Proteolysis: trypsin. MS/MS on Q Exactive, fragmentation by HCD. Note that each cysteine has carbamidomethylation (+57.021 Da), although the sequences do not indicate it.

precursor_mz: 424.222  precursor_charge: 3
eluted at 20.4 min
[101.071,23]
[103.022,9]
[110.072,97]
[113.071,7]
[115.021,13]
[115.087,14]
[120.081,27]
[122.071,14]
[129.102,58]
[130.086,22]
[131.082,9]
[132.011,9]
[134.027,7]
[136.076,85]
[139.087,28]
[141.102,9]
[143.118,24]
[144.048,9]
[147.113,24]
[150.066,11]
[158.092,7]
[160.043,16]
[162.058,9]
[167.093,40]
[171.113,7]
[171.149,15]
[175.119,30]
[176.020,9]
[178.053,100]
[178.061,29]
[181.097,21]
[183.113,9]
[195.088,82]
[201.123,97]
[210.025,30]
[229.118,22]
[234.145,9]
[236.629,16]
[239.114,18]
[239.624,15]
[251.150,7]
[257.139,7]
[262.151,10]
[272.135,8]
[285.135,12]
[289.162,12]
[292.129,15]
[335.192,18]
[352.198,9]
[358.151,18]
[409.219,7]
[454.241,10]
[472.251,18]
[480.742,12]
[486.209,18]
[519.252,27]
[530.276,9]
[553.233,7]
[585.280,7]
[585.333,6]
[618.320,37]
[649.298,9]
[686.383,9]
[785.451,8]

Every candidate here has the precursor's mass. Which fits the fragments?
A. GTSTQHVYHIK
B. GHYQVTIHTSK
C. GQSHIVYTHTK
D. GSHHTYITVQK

B, GHYQVTIHTSK. Series b and y, matched ions: 1 for A, 12 for B, 1 for C and 1 for D.

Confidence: 99%
Identified fragments: 101.071 immonium Q; 110.072 immonium H; 129.102 y(1)-H2O; 130.086 y(1)-NH3; 136.076 immonium Y; 147.113 y(1); 167.093 a(2); 195.088 b(2); 234.145 y(2); 236.629 y(4)²⁺; 335.192 y(3); 352.198 int TIH; 358.151 b(3); 454.241 y(4)-H2O; 472.251 y(4); 486.209 b(4); 530.276 y(9)-NH3²⁺; 585.280 b(5); 585.333 y(5); 686.383 y(6); 785.451 y(7)